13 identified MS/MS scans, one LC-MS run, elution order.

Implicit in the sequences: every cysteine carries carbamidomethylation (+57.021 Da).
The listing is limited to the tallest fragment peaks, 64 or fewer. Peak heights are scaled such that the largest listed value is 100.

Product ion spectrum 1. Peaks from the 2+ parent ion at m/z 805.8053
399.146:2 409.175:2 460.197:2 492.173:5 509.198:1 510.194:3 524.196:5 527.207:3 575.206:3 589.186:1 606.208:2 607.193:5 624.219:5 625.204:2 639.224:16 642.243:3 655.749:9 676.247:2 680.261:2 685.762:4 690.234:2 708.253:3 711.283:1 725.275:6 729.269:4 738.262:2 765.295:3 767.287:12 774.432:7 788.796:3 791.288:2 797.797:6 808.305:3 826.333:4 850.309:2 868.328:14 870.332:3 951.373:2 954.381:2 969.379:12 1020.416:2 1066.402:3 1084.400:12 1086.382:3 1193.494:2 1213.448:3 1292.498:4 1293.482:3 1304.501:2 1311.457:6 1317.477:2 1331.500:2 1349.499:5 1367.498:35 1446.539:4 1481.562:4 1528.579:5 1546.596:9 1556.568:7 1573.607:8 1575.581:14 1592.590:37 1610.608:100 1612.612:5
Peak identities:
mz,ion
409.175,y3
524.196,y4
639.224,y5
767.287,y6
868.328,y7
969.379,y8
1084.400,y9
1213.448,y10
655.749,y11++
1367.498,y12
1481.562,y13
527.207,b5
642.243,b6
1317.477,b12
850.309,y7-H2O
951.373,y8-H2O
1066.402,y9-H2O
1292.498,y11-H2O
1293.482,y11-NH3
1349.499,y12-H2O
509.198,b5-H2O
624.219,b6-H2O
625.204,b6-NH3
725.275,b7-H2O
826.333,b8-H2O
954.381,b9-H2O
1610.608,precursor
399.146,int GPED
Top hit: ENGPEDTTQDDDM(+15.99)K (0.99)
PTMs: oxidation on M13 | Mass error: -5.5 ppm | Matched intensity: 61% | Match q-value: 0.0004 | Neutral mass: 1609.596 Da

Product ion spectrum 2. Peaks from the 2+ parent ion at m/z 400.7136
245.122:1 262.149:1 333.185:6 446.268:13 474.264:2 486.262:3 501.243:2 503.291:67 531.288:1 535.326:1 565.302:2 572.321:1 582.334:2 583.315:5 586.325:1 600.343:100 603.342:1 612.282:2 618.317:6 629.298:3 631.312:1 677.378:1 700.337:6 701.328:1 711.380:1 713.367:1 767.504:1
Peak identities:
mz,ion
262.149,y2
333.185,y3
446.268,y4
503.291,y5
600.343,y6
245.122,y2-NH3
486.262,y5-NH3
582.334,y6-H2O
583.315,y6-NH3
711.380,y7-H2O
Top hit: AEPGLASR (0.99)
PTMs: none | Mass error: -7.7 ppm | Matched intensity: 85% | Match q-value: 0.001 | Neutral mass: 799.413 Da

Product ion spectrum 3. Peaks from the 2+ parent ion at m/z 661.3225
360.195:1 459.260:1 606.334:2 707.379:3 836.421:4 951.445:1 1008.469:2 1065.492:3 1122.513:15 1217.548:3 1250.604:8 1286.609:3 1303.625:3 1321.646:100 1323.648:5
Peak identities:
mz,ion
360.195,y3
459.260,y4
606.334,y5
707.379,y6
836.421,y7
951.445,y8
1008.469,y9
1065.492,y10
1122.513,y11
1250.604,y12
1321.646,precursor
Top hit: AKGGGDETFVQGR (0.99)
PTMs: none | Mass error: -8.9 ppm | Matched intensity: 92% | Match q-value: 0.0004 | Neutral mass: 1320.630 Da

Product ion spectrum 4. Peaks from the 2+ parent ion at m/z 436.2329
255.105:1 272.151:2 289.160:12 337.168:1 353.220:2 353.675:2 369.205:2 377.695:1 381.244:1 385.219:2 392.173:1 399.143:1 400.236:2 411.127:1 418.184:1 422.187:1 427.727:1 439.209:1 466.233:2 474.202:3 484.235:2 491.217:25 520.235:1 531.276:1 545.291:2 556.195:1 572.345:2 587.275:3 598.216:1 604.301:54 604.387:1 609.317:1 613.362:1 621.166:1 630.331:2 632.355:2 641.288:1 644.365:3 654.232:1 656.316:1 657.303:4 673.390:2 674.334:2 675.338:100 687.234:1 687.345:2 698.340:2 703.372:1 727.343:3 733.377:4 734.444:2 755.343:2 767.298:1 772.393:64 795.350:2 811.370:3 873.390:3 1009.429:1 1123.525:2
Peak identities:
mz,ion
289.160,y2
491.217,y4
604.301,y5
675.338,y6
772.393,y7
381.244,b4
587.275,y5-NH3
377.695,y7-H2O++
484.235,int PALSD
Top hit: VPALSDNR (0.99)
PTMs: none | Mass error: -5.4 ppm | Matched intensity: 75% | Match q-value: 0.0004 | Neutral mass: 870.451 Da

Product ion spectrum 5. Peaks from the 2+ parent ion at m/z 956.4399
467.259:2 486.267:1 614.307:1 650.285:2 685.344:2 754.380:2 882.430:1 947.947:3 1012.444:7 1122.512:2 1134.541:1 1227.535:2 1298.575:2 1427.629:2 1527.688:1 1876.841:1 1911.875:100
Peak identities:
mz,ion
650.285,y5
1012.444,y8
1227.535,y10
1298.575,y11
1427.629,y12
614.307,b6
685.344,b7
1134.541,b11
1122.512,y9-H2O
467.259,b5-H2O
754.380,b8-H2O
882.430,b9-H2O
947.947,precursor-NH3++
1911.875,precursor
Top hit: ALNSVEASQPHQDQMEK (0.90)
PTMs: none | Mass error: -7.3 ppm | Matched intensity: 98% | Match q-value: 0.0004 | Neutral mass: 1910.865 Da

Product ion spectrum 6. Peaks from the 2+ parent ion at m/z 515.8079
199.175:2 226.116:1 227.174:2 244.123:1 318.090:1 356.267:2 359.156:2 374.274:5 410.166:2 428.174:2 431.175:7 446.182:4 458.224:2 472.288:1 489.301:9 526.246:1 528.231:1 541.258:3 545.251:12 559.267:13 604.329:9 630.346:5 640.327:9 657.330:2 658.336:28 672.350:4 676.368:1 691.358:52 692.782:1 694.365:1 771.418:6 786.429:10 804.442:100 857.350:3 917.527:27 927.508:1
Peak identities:
mz,ion
374.274,y3
489.301,y4
604.329,y5
691.358,y6
804.442,y7
917.527,y8
227.174,b2
786.429,y7-H2O
318.090,int SDD
359.156,int DDK
431.175,int LSDD
458.224,int DDKV
Top hit: IILSDDKVK (0.99)
PTMs: none | Mass error: -5.6 ppm | Matched intensity: 68% | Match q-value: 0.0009 | Neutral mass: 1029.601 Da

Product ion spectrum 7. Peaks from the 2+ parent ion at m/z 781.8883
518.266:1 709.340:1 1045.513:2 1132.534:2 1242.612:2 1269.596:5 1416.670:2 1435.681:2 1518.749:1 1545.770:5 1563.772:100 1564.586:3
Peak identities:
mz,ion
518.266,y4
1045.513,b9
1132.534,b10
1269.596,b11
1416.670,b12
Top hit: TITIRDESESHFK (0.90)
PTMs: none | Mass error: -7.4 ppm | Matched intensity: 9% | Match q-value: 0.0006 | Neutral mass: 1561.762 Da

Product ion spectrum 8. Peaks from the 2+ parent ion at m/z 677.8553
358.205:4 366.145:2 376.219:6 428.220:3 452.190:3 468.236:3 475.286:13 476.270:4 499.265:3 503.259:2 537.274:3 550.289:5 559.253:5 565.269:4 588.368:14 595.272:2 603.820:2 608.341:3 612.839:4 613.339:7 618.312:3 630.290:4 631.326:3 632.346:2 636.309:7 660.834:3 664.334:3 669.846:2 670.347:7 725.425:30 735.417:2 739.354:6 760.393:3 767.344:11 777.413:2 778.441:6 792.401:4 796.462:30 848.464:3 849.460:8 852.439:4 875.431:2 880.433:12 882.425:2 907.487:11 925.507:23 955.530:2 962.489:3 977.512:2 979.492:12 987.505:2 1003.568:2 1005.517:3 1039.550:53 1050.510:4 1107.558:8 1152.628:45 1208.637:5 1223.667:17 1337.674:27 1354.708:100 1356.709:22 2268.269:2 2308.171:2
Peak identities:
mz,ion
376.219,y3
475.286,y4
588.368,y5
725.425,y6
796.462,y7
925.507,y8
1039.550,y9
1152.628,y10
1223.667,y11
559.253,b5
630.290,b6
767.344,b7
880.433,b8
979.492,b9
1107.558,b10
358.205,y3-H2O
907.487,y8-H2O
603.820,y11-NH3++
962.489,b9-NH3
739.354,a7
852.439,a8
1354.708,precursor
452.190,int NEAH
Top hit: MALNEAHLVQTK (0.99)
PTMs: none | Mass error: -8.4 ppm | Matched intensity: 69% | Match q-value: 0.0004 | Neutral mass: 1353.696 Da

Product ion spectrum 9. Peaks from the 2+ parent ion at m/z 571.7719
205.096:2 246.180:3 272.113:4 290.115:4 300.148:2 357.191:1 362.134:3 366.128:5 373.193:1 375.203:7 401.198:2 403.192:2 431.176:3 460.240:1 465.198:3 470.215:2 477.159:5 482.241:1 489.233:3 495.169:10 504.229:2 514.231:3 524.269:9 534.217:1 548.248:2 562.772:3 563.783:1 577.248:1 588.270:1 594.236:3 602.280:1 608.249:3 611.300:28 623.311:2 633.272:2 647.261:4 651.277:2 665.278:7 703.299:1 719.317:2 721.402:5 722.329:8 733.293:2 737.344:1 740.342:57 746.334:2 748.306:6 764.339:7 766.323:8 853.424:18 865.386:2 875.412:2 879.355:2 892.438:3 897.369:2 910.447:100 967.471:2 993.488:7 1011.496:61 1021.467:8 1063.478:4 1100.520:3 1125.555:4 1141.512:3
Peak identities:
mz,ion
246.180,y2
524.269,y4
611.300,y5
740.342,y6
853.424,y7
910.447,y8
1011.496,y9
290.115,b3
897.369,b8
722.329,y6-H2O
892.438,y8-H2O
993.488,y9-H2O
514.231,b5-H2O
879.355,b8-H2O
366.128,int SYD
401.198,int TGLE
465.198,int SYDV
495.169,int ESYD
Top hit: MTGLESYDVK (0.99)
PTMs: none | Mass error: -2.9 ppm | Matched intensity: 71% | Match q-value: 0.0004 | Neutral mass: 1141.529 Da

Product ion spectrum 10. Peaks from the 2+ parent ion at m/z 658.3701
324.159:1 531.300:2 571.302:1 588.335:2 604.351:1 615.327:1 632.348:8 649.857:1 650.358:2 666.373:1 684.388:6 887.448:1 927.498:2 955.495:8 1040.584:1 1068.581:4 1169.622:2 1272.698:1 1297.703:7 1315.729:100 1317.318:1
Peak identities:
mz,ion
684.388,y6
531.300,b5
632.348,b6
955.495,b9
1068.581,b10
1169.622,b11
666.373,y6-H2O
615.327,b6-NH3
604.351,a6
927.498,a9
1040.584,a10
649.857,precursor-NH3++
1315.729,precursor
Top hit: RGFAVTPPELTK (0.90)
PTMs: none | Mass error: -3.0 ppm | Matched intensity: 90% | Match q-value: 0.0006 | Neutral mass: 1314.726 Da

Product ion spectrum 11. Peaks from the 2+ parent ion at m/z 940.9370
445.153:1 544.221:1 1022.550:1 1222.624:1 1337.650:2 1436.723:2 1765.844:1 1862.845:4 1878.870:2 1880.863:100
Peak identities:
mz,ion
1022.550,y8
1222.624,y10
1337.650,y11
1436.723,y12
1765.844,y15
445.153,b4
544.221,b5
1880.863,precursor
Top hit: DDDVVDAEFEEVKDKK (0.90)
PTMs: none | Mass error: -4.9 ppm | Matched intensity: 95% | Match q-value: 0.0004 | Neutral mass: 1879.859 Da

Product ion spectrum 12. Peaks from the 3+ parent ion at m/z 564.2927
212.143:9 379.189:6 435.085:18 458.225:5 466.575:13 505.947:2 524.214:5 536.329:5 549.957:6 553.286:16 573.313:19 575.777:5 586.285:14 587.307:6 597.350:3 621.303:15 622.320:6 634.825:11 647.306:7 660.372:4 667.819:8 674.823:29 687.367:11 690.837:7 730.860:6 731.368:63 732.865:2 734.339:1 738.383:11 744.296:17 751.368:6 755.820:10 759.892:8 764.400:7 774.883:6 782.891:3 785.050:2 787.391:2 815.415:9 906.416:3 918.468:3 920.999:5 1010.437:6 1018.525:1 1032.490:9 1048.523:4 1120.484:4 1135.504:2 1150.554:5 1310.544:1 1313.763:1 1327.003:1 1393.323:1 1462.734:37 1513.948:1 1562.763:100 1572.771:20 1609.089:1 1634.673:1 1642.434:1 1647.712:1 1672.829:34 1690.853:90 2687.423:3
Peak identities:
mz,ion
647.306,y5
734.339,y6
674.823,y11++
731.368,y12++
1562.763,y13
587.307,b10++
212.143,b2-H2O
622.320,b11-NH3++
690.837,b12-NH3++
1690.853,precursor
Top hit: KTITIRDESESHFK (0.90)
PTMs: none | Mass error: -7.3 ppm | Matched intensity: 44% | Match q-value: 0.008 | Neutral mass: 1689.856 Da

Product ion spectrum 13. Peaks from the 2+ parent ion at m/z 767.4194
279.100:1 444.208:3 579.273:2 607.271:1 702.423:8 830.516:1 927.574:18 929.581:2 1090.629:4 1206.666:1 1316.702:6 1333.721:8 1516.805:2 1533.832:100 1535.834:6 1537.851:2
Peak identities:
mz,ion
702.423,y6
830.516,y7
927.574,y8
1090.629,y9
1333.721,y11
444.208,b4
607.271,b5
1316.702,y11-NH3
579.273,a5
1533.832,precursor
Top hit: SIQDYPKPGILFR (0.90)
PTMs: none | Mass error: -7.1 ppm | Matched intensity: 92% | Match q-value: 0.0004 | Neutral mass: 1532.824 Da

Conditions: Digestion was done with trypsin. Instrument of acquisition: timsTOF Pro.